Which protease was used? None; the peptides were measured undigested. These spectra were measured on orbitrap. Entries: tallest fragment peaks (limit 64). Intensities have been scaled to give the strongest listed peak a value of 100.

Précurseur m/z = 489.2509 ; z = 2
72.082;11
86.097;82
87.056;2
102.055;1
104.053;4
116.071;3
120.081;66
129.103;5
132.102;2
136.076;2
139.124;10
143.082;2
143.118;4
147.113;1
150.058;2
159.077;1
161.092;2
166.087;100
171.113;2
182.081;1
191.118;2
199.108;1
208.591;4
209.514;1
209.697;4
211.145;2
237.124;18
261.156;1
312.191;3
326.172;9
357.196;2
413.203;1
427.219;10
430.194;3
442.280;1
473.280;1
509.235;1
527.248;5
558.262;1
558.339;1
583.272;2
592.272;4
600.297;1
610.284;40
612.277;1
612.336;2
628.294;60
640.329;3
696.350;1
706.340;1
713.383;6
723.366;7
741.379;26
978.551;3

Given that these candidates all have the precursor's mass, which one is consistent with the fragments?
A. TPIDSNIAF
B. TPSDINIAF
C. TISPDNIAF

Selected: A, TPIDSNIAF. The b and y ions that match come to 7 for A, 5 for B and 4 for C.

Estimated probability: 99%
Interpreted peaks: 166.087 is y1, 237.124 is y2, 199.108 is b2, 312.191 is b3, 427.219 is b4, 628.294 is b6, 741.379 is b7, 610.284 is b6-H2O, 723.366 is b7-H2O, 171.113 is a2, 600.297 is a6, 713.383 is a7, 211.145 is internal PI, 326.172 is internal PID, 413.203 is internal PIDS, 430.194 is internal IDSN, 527.248 is internal PIDSN, 640.329 is internal PIDSNI, 86.097 is imm L/I, 87.056 is imm N, 120.081 is imm F